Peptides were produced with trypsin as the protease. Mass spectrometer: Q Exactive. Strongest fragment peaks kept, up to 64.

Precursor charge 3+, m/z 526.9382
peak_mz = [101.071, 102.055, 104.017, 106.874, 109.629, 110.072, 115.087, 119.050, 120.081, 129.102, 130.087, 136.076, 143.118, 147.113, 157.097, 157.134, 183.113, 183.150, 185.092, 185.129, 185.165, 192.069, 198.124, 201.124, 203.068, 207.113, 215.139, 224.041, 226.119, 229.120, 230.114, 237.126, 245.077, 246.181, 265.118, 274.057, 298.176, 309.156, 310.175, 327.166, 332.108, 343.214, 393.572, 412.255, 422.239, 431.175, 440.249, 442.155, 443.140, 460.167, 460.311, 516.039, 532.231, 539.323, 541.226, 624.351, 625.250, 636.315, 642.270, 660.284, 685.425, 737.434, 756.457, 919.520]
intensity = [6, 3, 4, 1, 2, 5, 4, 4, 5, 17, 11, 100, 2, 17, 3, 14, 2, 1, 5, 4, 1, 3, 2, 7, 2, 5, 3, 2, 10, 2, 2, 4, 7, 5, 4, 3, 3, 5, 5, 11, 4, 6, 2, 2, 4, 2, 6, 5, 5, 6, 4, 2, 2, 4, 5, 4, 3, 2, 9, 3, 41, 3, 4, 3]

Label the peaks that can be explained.
147.11 y1 | 246.18 y2 | 460.31 y4 | 685.43 y6 | 343.21 y6^2 | 756.46 y7 | 919.52 y8 | 460.17 b4 | 660.28 b6 | 129.10 y1-H2O | 130.09 y1-NH3 | 442.16 b4-H2O | 443.14 b4-NH3 | 541.23 b5-H2O | 642.27 b6-H2O | 101.07 a1 | 183.11 int(VT-H2O) | 198.12 int(PQ-CO) | 201.12 int(VT) | 203.07 int(SD) | 215.14 int(TI) | 226.12 int(PQ) | 229.12 int(EV) | 230.11 int(QT) | 245.08 int(DE) | 265.12 int(TY) | 309.16 int(PQT-H2O) | 327.17 int(PQT) | 332.11 int(SDE) | 431.18 int(SDEV) | 440.25 int(PQTI) | 102.06 imm(E) | 136.08 imm(Y)

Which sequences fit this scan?
QSDEVTYAPQTIVK
Chance of being right: 99%
Alternatives: -

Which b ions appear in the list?
b4 and b6.